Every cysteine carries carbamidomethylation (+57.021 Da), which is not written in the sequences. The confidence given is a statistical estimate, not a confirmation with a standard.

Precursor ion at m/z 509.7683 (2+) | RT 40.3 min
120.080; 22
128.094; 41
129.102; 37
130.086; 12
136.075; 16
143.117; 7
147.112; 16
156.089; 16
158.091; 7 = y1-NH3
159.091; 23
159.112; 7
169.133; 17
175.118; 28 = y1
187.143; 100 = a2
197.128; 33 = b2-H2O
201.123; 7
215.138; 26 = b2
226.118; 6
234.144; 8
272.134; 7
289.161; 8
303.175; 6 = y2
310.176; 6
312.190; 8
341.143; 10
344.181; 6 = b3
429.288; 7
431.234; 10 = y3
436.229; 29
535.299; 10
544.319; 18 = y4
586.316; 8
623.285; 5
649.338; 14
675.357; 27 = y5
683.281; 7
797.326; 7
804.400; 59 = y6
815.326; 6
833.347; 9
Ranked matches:
1. TLEMLQQR [secure, 99%]
Modified residues: none; Elemental formula: C42H75N13O14S; Monoisotopic mass: 1017.5277 Da; Error: -5.6 ppm; Bonds covered: 6 of 7; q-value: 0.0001; Protein match: Golgin subfamily A member 4 (Golga4, Q91VW5); Protein positions: 300-307; Protein's organism: Mus musculus; Order taken from the database: T1-L2

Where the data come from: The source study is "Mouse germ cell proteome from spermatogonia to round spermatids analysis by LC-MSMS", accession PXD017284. Organism(s): Mus musculus. Sample conditions: material: male germ cells; fraction: fraction 2. The digest was prepared with trypsin. The fragmentation method was HCD, and the measurements were made on Q Exactive HF.